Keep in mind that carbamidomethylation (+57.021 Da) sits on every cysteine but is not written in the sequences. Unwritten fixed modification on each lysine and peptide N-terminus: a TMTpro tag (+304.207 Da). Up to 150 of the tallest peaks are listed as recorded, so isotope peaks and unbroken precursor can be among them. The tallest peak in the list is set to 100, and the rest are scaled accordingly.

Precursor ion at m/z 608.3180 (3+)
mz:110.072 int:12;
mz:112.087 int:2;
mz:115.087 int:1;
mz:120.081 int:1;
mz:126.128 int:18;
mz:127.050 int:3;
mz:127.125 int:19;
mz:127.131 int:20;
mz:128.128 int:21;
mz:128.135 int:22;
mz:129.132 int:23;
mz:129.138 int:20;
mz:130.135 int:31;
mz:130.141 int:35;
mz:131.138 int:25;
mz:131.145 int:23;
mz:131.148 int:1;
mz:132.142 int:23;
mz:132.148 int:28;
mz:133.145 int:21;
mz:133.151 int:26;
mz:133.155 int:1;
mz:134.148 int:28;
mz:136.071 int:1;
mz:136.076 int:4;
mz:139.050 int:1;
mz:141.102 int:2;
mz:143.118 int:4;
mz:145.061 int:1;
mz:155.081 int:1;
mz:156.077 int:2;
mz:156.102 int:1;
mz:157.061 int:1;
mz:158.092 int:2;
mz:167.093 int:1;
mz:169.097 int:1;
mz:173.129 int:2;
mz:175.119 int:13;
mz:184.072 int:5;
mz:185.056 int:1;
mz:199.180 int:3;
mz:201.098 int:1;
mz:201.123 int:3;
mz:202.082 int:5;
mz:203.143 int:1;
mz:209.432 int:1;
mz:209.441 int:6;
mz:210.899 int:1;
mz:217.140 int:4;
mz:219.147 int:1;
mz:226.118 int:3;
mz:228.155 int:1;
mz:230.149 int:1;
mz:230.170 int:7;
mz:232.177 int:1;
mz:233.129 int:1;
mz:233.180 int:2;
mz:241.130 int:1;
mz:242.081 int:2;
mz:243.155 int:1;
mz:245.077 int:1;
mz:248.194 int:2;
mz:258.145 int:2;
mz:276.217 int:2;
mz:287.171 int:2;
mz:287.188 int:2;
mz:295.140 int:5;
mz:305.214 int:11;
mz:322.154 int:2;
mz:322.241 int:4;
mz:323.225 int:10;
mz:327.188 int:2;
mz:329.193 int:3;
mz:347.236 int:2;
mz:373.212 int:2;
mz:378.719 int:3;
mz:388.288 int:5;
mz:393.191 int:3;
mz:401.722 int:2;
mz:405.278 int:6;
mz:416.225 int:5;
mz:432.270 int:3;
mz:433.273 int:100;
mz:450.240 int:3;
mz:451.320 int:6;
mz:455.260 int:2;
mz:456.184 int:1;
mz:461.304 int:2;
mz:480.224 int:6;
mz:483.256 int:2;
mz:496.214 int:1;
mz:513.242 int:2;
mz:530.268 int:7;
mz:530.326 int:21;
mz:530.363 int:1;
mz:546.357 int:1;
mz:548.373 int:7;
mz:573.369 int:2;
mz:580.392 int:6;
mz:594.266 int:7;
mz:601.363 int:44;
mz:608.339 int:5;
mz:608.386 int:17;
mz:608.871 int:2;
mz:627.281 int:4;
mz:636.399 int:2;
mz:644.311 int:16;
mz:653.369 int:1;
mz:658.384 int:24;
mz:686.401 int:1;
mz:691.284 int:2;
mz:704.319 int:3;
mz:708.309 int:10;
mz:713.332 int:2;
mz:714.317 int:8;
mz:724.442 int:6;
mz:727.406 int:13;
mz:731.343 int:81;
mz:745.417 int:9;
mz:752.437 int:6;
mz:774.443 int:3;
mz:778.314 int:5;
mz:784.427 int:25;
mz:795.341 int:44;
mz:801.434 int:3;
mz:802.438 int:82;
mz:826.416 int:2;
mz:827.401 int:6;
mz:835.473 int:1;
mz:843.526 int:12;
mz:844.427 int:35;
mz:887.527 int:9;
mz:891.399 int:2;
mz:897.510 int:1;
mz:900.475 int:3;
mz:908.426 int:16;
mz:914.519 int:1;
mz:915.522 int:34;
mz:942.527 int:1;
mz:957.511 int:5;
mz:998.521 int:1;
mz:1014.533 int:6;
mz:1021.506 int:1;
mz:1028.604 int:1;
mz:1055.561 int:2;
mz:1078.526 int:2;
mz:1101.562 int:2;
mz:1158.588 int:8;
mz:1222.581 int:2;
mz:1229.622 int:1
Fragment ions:
y1 175.12
y2 322.15
y3 393.19
y4 480.22
y5 594.27
y6 708.31
y7 795.34
y8 908.43
y9 1021.51
y10 1078.53
y12 1222.58
b1 433.27
b2 530.33
b3 601.36
b4 658.38
b5 745.42
b6 802.44
b7 915.52
b8 1028.60
y1-17 158.09
y3-64 329.19
y4-64 416.23
y5-64 530.27
y6-64 644.31
y6-17 691.28
y7-64 731.34
y7-17 778.31
y8-64 844.43
y8-17 891.40
y9-64 957.51
y10-64 1014.53
y11-64 1101.56
y12-64 1158.59
y13-64 1229.62
b5-18 727.41
b6-18 784.43
b7-18 897.51
a1 405.28
a3 573.37
a6 774.44
a7 887.53
internal-GS-18 127.05
internal-PA-28 141.10
internal-GS 145.06
internal-PA 169.10
internal-IS-28 173.13
internal-SN-18 184.07
internal-IS 201.12
internal-SN 202.08
internal-PAG 226.12
internal-SGL 258.15
internal-PAGSGL 483.26
R-17 immonium 112.09
whole tag 305.21
reporter 126.13
reporter 127.13
reporter 127.13
reporter 128.13
reporter 128.14
reporter 129.13
reporter 129.14
reporter 130.14
reporter 130.14
reporter 131.14
reporter 131.15
reporter 131.15
reporter 132.14
reporter 132.15
reporter 133.15
reporter 133.15
reporter 133.16
reporter 134.15
Ranked matches:
1. QPAGSGLISNNSAM[+15.9949]R, confident, 99%
Chemical formula: C68[13C]7H128N22[15N]2O26S; Theoretical neutral mass: 1821.9328 Da; Mass error: -0.3 ppm; Intensity explained: 82%; Cleavages seen: 14 of 14; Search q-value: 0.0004; Taxon: Python bivittatus

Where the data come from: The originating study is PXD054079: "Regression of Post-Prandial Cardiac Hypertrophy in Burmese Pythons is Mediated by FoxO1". The sample was prepared from Python bivittatus. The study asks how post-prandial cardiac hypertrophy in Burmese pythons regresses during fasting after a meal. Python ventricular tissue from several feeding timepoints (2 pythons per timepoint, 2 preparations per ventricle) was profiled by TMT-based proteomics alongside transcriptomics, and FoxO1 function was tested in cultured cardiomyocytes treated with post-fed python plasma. Peptides were produced with trypsin as the protease. Instrument for these spectra: Q Exactive HF-X. Multiply charged fragments may be listed at their singly charged m/z, since the data were charge-deconvoluted.